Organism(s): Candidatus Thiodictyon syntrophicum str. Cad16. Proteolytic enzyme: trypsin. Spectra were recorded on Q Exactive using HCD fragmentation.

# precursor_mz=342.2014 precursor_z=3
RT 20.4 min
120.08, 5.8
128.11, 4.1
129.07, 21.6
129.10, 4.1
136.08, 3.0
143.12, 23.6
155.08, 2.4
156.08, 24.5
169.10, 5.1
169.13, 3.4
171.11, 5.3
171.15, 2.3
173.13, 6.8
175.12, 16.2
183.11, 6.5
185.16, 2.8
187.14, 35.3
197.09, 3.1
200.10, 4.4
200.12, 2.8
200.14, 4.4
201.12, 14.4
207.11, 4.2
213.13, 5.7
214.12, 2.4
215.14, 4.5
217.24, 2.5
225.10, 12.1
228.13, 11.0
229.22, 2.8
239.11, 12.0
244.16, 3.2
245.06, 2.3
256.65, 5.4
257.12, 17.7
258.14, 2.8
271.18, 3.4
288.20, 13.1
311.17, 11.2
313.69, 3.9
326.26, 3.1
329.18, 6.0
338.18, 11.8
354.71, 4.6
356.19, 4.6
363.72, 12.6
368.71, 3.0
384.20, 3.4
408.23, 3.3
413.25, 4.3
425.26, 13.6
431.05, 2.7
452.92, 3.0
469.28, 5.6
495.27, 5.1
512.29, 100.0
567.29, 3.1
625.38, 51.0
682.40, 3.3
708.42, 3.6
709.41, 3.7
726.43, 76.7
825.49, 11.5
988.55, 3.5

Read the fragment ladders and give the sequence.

A neutral mass of 1023.582 Da follows from the precursor at m/z 342.2014 with charge 3+.

y series, reading in from the C-terminus, initial value water plus a proton (19.018):
y1 175.12: +156.10 = R
y2 288.20: +113.08 = L/I
y3 425.26: +137.06 = H
y4 512.29: +87.03 = S
y5 625.38: +113.09 = L/I
y6 726.43: +101.05 = T
y7 825.49: +99.06 = V
Going from the last y ion to the whole peptide (MH+): 199.10 = a gap that fits A + Q (order open)

b-ion ladder, read starting at the N-terminus, from a single proton (1.007):
b? 129.07: +128.06 = a gap that fits Q, or A + G (order open)
b? 200.10: +71.03 = A

Combined: {128.06}AVTLSHLR. These steps give only the mass of each gap. L = Leu or Ile.

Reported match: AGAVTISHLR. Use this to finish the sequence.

Gap 128.06 -> AG (128.059)
Total: 1023.583 Da calculated, 1023.582 Da from the precursor.

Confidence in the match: 99%
Annotated peaks: 175.12 is y1, 288.20 is y2, 425.26 is y3, 213.13 is y3^2, 512.29 is y4, 256.65 is y4^2, 625.38 is y5, 726.43 is y6, 363.72 is y6^2, 825.49 is y7, 413.25 is y7^2, 129.07 is b2, 200.10 is b3, 271.18 is y2-NH3, 408.23 is y3-NH3, 495.27 is y4-NH3, 708.42 is y6-H2O, 354.71 is y6-H2O^2, 143.12 is AV-CO internal, 171.11 is AV internal, 173.13 is VT-CO internal, 183.11 is VT-H2O internal, 187.14 is TI-CO internal, 201.12 is VT internal, 215.14 is TI internal, 225.10 is SH internal, 228.13 is GAV internal, 329.18 is GAVT internal, 338.18 is ISH internal